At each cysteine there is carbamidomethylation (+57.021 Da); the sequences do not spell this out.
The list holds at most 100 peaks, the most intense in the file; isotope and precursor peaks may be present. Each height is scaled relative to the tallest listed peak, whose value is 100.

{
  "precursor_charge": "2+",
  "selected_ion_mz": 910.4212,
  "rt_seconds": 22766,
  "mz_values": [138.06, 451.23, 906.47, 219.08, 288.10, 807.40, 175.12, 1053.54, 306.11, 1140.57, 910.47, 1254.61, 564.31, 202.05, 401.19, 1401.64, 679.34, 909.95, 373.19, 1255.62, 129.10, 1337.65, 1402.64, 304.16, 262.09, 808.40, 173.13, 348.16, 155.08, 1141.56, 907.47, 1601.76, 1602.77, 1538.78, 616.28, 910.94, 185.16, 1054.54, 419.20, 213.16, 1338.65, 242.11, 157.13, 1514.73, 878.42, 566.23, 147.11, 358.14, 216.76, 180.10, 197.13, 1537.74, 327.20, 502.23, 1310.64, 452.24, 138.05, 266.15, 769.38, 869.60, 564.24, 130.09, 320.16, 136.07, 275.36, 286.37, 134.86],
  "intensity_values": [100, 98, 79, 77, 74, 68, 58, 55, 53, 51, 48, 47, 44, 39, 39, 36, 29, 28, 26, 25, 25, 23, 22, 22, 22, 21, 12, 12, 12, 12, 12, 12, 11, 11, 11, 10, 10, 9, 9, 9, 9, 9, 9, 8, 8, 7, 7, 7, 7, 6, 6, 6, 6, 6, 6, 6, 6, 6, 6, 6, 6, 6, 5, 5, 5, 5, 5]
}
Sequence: AM[Oxidation]SIM[Oxidation]NSFVQDIFER
Confidence: 99%
Chemical formula: C78H122N20O26S2
Precursor mass error: -0.1 ppm
Cleavages seen: 13 of 14
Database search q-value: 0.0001
Neutral mass: 1818.828 Da
Residues whose order the peaks leave open: A1-M2
Identified fragments: y(1) +R = 175.12, y(2) +E = 304.16, y(3) +F = 451.23, y(4) +I = 564.31, y(5) +D = 679.34, y(6) +Q = 807.40, y(7) +V = 906.47, y(8) +F = 1053.54, y(9) +S = 1140.57, y(10) +N = 1254.61, y(11) +M[Oxidation] = 1401.64, y(12) +I = 1514.73, y(13) +S = 1601.76, b(2) +AM[Oxidation] = 219.08, b(3) +S = 306.11, b(4) +I = 419.20, b(5) +M[Oxidation] = 566.23, y(11)-CH4SO = 1337.65, b(2)-CH4SO = 155.08, b(3)-CH4SO = 242.11, b(3)-H2O = 288.10, b(4)-H2O = 401.19, b(5)-CH4SO = 502.23, b(6)-CH4SO = 616.28, parent-CH4SO++ = 878.42, internal M[Oxidation]N = 262.09, internal M[Oxidation]SI = 348.16, y(3) isotope = 452.24, y(6) isotope = 808.40, y(7) isotope = 907.47, y(8) isotope = 1054.54, y(9) isotope = 1141.56, y(10) isotope = 1255.62, y(11)-CH4SO isotope = 1338.65, y(11) isotope = 1402.64, y(13) isotope = 1602.77

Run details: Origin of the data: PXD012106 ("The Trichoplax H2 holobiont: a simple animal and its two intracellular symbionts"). Taxonomy: Trichoplax sp. H2. Digestion: trypsin. These are HCD spectra acquired on Q Exactive.